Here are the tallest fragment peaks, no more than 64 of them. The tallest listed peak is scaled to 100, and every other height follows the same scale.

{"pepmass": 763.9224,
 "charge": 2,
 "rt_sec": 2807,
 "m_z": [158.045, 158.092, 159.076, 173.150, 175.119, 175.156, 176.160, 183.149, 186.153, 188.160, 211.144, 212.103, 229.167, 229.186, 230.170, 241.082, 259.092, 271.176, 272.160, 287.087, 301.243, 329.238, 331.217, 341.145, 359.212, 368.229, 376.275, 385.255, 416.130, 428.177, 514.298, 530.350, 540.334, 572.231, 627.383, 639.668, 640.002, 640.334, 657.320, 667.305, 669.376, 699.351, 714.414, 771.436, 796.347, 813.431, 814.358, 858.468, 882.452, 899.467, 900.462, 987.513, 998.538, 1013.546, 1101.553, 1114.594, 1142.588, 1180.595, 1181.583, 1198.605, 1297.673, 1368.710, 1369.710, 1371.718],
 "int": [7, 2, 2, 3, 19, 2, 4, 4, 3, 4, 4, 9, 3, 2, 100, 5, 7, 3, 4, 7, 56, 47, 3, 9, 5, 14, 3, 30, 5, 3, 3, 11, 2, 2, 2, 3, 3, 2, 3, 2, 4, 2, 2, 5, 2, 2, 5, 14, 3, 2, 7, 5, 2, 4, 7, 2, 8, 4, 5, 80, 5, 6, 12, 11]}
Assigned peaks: 175.119 (y1 +R), 385.255 (y3 +PL), 514.298 (y4 +E), 627.383 (y5 +L), 714.414 (y6 +S), 771.436 (y7 +G), 858.468 (y8 +S), 987.513 (y9 +E), 1101.553 (y10 +N), 1198.605 (y11 +P), 329.238 (b1 +(tmt)-V), 540.334 (b3 +PN), 669.376 (b4 +E), 813.431 (b6 +SG), 900.462 (b7 +S), 1013.546 (b8 +L), 1142.588 (b9 +E), 158.092 (y1-17), 271.176 (y2-17), 368.229 (y3-17), 1180.595 (y11-18), 1181.583 (y11-17), 882.452 (b7-18), 301.243 (a1), 1114.594 (a9), 183.149 (internal PL-28), 211.144 (internal PL), 212.103 (internal PN), 341.145 (internal PNE), 428.177 (internal PNES), 572.231 (internal PNESGS), 230.170 (whole tag)
Peptide: (tmt)-VPNESGSLEPLR, confident
Elemental formula: C63[13C]4H112N17[15N]O22
Calculated monoisotopic mass: 1525.8303 Da
Explained intensity: 77%
Backbone bonds with an ion: 10 of 11
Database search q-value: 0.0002
Measured neutral mass: 1525.830 Da
Order not shown by the fragments: P10-L11
Another precursor seems to contribute: (tmt)-EPGADSIVPGK(tmt)/2 at m/z 764.44, with 376.275 (y1), 530.350 (y3), 699.351 (b5), 899.467 (b7), 998.538 (b8)

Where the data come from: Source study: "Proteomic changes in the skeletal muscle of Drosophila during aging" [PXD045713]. This sample is of Drosophila melanogaster origin. Experimental condition: run type: fraction series; strain: w1118; material: thorax (skeletal muscle), male; mixed conditions: age 1 week and 8 weeks; fraction: 11. The proteins had been digested by trypsin. Measured on Orbitrap Fusion (HCD).